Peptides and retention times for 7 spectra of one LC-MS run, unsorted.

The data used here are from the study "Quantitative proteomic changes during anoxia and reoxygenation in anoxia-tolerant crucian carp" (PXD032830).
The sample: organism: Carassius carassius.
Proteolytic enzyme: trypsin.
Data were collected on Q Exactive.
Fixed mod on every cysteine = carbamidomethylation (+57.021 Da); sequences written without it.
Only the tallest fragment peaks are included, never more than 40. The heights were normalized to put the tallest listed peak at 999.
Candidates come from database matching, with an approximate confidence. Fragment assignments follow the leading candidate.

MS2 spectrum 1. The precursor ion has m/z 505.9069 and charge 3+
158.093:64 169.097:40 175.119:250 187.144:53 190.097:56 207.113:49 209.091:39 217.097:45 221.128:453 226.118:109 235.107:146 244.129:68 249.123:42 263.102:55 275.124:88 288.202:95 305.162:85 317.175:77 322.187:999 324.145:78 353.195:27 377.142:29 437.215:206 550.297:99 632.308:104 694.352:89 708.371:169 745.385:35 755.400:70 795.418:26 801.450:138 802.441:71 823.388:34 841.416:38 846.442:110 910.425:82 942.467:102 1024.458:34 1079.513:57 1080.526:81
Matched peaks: 175.119 y1 +R; 322.187 y2 +F; 437.215 y3 +D; 550.297 y4 +I; 708.371 y6 +GT; 823.388 y7 +D; 910.425 y8 +S; 1024.458 y9 +N; 249.123 b2 +TF; 1079.513 b10; 158.093 y1-17; 305.162 y2-17; 317.175 y5-18^2+; 221.128 a2; 235.107 int FD-28; 244.129 int DK; 263.102 int FD
Putative peptide: TFDKNSDGTIDFR [firm, 99%]
Retention time: 39.9 min

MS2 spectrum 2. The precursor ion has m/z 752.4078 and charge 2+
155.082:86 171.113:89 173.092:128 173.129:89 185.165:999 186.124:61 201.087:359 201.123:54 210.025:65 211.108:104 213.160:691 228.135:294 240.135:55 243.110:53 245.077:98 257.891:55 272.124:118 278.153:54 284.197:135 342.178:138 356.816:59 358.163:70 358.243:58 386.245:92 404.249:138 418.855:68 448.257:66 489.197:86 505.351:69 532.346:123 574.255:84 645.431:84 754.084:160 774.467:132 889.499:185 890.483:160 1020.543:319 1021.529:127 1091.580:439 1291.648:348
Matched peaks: 404.249 y4; 532.346 y5 +K; 645.431 y6 +L; 774.467 y7 +E; 889.499 y8 +D; 1020.543 y9 +M; 1091.580 y10 +A; 1291.648 y12 +AE; 213.160 b2 +LV; 284.197 b3 +A; 386.245 y4-18; 185.165 a2; 171.113 int VA; 173.092 int AE-28; 173.129 int SI-28; 186.124 int KG; 201.087 int AE; 201.123 int SI; 245.077 int DE; 272.124 int AEA; 358.163 int DEL
Putative peptide: LVAEAMDELKGSIK [firm, 99%]
Retention time: 72.1 min

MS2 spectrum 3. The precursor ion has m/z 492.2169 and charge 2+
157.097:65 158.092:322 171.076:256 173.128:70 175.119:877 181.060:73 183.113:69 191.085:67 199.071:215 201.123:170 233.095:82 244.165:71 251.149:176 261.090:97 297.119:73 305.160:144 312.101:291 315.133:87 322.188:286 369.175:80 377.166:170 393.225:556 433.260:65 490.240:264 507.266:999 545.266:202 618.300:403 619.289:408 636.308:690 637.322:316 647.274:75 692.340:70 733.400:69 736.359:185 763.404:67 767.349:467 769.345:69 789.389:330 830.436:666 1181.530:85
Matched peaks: 175.119 y1 +R; 322.188 y2 +F; 393.225 y3 +A; 507.266 y4 +N; 636.308 y5 +E; 767.349 y6 +M; 158.092 y1-17; 305.160 y2-17; 490.240 y4-17; 618.300 y5-18; 619.289 y5-17; 199.071 b2-18; 233.095 int ME-28; 261.090 int ME; 297.119 int ENA-18; 315.133 int ENA
Putative peptide: ESMENAFR [firm, 99%]
Retention time: 30.8 min

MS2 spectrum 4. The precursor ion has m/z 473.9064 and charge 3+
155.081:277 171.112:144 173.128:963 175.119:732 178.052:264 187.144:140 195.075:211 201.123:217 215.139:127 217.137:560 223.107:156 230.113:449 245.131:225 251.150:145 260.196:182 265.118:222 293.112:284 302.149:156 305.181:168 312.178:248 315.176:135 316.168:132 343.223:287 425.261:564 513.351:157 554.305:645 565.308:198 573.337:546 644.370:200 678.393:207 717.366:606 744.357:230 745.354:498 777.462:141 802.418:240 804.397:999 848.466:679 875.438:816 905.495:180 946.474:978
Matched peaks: 175.119 y1 +R; 312.178 y2 +H; 425.261 y3 +L; 554.305 y4 +E; 717.366 y5 +Y; 804.397 y6 +S; 875.438 y7 +A; 946.474 y8 +A; 230.113 b2 +TQ; 217.137 int ML-28; 245.131 int ML; 251.150 int LH; 265.118 int YE-28; 293.112 int YE; 316.168 int MLA
Putative peptide: TQMLAASYELHR [firm, 99%]
Retention time: 42.6 min

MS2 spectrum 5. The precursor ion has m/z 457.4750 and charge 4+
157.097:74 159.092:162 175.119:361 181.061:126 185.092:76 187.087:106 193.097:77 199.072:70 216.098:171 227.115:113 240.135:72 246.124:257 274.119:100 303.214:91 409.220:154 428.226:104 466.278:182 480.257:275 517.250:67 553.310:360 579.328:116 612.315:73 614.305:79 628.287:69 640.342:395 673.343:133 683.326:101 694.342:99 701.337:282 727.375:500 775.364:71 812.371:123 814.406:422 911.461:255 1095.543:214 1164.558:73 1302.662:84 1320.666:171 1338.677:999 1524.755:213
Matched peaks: 175.119 y1 +R; 303.214 y2 +K; 466.278 y3 +Y; 553.310 y4 +S; 640.342 y5 +S; 727.375 y6 +S; 814.406 y7 +S; 911.461 y8 +P; 1095.543 y10 +PS; 1338.677 y12 +SR; 1524.755 y13 +W; 216.098 b2 +SQ; 1320.666 y12-18; 199.072 b2-17; 812.371 b7-17; 157.097 int PS-28; 185.092 int PS; 246.124 int SW-28; 274.119 int SW; 428.226 int SRPS; 517.250 int SWSR; 159.092 immonium W
Putative peptide: SQSWSRPSPSSSSYKR [firm, 99%]
Retention time: 16.1 min

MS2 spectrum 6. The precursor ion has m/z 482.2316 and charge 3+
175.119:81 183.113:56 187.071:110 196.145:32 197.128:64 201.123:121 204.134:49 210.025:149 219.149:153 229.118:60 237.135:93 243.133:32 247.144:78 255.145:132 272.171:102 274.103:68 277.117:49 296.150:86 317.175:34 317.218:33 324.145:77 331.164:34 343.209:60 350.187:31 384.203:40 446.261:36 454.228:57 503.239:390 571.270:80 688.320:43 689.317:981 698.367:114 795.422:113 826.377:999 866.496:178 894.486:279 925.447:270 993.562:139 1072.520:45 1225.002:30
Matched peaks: 175.119 y1 +R; 272.171 y2 +P; 343.209 y3 +A; 503.239 y4 +C; 689.317 y5 +W; 826.377 y6 +H; 925.447 y7 +V; 1072.520 y8 +F; 274.103 b3 +SGE; 255.145 y2-17; 187.071 int GE; 201.123 int EV-28; 219.149 int VF-28; 229.118 int EV; 237.135 int VH; 247.144 int VF; 296.150 int HW-28; 324.145 int HW; 384.203 int FVH
Putative peptide: SGEVFVHWCAPR [firm, 99%]
Retention time: 57.5 min

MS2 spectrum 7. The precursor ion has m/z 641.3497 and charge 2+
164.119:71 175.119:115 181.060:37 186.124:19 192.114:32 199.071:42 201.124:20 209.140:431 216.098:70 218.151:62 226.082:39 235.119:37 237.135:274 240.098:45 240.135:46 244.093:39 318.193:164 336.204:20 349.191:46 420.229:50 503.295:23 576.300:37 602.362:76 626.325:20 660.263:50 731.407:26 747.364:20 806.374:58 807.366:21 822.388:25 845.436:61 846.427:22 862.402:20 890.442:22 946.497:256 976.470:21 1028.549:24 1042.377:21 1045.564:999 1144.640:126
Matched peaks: 175.119 y1 +R; 503.295 y4 +TVQ; 602.362 y5 +V; 731.407 y6 +E; 946.497 y8 +TN; 1045.564 y9 +V; 1144.640 y10 +V; 237.135 b2 +HV; 336.204 b3 +V; 318.193 b3-18; 209.140 a2; 201.124 int VT; 216.098 int TN; 226.082 int NE-18; 244.093 int NE
Putative peptide: HVVTNEVTVQR [firm, 99%]
Retention time: 16.1 min